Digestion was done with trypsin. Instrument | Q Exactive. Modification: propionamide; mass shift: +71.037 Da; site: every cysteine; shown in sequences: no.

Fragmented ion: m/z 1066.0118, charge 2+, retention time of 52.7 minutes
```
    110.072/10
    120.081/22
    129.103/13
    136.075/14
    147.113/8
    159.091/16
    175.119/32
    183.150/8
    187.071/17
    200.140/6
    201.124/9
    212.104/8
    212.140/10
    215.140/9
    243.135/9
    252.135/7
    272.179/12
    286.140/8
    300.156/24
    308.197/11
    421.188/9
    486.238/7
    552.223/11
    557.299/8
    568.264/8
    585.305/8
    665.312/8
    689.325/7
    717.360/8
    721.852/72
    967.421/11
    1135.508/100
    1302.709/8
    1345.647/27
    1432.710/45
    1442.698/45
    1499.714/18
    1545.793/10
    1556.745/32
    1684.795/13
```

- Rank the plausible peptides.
  GELFGAGGPPLPAGNMLMMDR (prob. 99%)

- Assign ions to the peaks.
  120.081 → imm. F
175.119 → y1
187.071 → b2
212.104 → int. GGP
215.140 → int. EL-CO
243.135 → int. EL
252.135 → int. GPP
300.156 → b3
308.197 → int. PPL
421.188 → y3
486.238 → b5-H2O
552.223 → y4
568.264 → y10^2
665.312 → y5
689.325 → b8
721.852 → y13^2
967.421 → y8
1135.508 → y10
1345.647 → y12
1442.698 → y13
1499.714 → y14
1556.745 → y15
1684.795 → y17

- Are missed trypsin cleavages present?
  No missed cleavages.

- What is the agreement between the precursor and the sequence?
  The m/z should be 1066.0103 in theory, so the error is +1.4 ppm.

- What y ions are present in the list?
  y1, y3, y4, y5, y8, y10, y12, y13, y14, y15 and y17.

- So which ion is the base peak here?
  What appears at m/z 1135.508 is y10, namely the last 10 residues (PAGNMLMMDR), charge 1+.